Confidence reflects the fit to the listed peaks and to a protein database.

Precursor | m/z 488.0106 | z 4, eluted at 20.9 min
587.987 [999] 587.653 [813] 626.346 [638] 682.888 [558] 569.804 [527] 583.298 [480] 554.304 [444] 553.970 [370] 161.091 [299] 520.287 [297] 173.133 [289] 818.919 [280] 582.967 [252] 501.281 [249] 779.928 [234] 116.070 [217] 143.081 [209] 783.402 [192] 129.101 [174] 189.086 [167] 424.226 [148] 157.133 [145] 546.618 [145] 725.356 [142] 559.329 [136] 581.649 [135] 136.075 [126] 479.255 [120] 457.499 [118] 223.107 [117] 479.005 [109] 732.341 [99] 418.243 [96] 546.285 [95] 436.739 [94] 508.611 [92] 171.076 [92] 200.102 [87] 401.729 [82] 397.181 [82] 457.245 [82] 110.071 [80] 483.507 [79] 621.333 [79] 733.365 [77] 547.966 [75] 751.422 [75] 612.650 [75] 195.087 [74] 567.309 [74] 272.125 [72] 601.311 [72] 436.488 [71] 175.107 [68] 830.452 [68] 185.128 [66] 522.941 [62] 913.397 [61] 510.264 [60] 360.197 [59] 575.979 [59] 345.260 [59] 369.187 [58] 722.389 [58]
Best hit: LAQATQERTDLYAKQGR
Confidence in the match: probable, 90%
PTMs: none
Elemental formula: C82H137N27O28
Calculated mass: 1948.0126 Da
Bond coverage: 8 of 16
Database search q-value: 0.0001
Neutral mass: 1948.013 Da
Order taken from the database: T5-D10, A13-K14, Q15-R17
What each peak is: y3 360.197 | y5 559.329 | y6 722.389 | y7(2+) 418.243 | y13(2+) 783.402 | y14(2+) 818.919 | y14(3+) 546.285 | y16(3+) 612.650 | b2 185.128 | a2 157.133 | precursor-18(4+) 483.507 | immonium Y 136.075 | y14(3+) isotope 546.618

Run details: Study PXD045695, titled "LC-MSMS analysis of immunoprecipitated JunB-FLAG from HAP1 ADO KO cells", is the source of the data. The sample material stems from Homo sapiens. Experimental condition: strain: HAP1; material: cells; genotype: ADO knockout, transfected with JUNB-FLAG plasmid; health: chronic myelogenous leukemia derived cell line; treatment: non-targeting control siRNA; dose: 25 nM siRNA; medium: IMDM; extract: JUNB-FLAG immunoprecipitation (Flag-Trap), Arg-C digest. MS2 spectra: HCD, acquired on Orbitrap Eclipse.